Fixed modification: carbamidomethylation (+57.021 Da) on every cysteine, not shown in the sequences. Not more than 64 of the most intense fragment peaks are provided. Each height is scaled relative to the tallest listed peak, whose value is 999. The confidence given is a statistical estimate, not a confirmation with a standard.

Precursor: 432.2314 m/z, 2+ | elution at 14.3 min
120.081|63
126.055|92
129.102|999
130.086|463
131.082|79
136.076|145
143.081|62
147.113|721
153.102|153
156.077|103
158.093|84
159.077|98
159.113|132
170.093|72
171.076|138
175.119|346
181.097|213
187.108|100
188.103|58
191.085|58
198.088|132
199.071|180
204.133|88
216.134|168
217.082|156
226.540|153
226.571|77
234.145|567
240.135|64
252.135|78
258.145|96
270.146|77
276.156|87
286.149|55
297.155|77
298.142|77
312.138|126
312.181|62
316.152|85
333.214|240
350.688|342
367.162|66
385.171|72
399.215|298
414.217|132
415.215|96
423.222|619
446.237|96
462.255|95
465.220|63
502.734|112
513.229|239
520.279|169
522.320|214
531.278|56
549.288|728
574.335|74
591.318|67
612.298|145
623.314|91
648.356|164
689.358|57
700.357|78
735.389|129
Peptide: QSVSEVSK
Probability: 0.90
Not ruled out: -
Theoretical neutral mass: 862.4396 Da | Share of listed intensity explained: 58% | Cleavages seen: 7 of 7
Peak identities: 147.11 = y1 | 234.15 = y2 | 333.21 = y3 | 462.26 = y4 | 549.29 = y5 | 648.36 = y6 | 735.39 = y7 | 129.10 = y1-H2O | 130.09 = y1-NH3 | 216.13 = y2-H2O | 531.28 = y5-H2O | 198.09 = b2-H2O | 199.07 = b2-NH3 | 297.16 = b3-H2O | 298.14 = b3-NH3 | 385.17 = b4-NH3 | 513.23 = b5-H2O | 612.30 = b6-H2O | 188.10 = a2 | 423.22 = precursor-H2O^2 | 159.11 = int. SV-CO | 187.11 = int. SV | 217.08 = int. SE | 316.15 = int. VSE

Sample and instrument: The sample was obtained from Fervidobacterium pennivorans DSM 9078. Conditions of this sample: strain: DSM 9078; genome: CP003260. The peptides result from digestion with trypsin. Analysis was carried out on Orbitrap Exploris 480.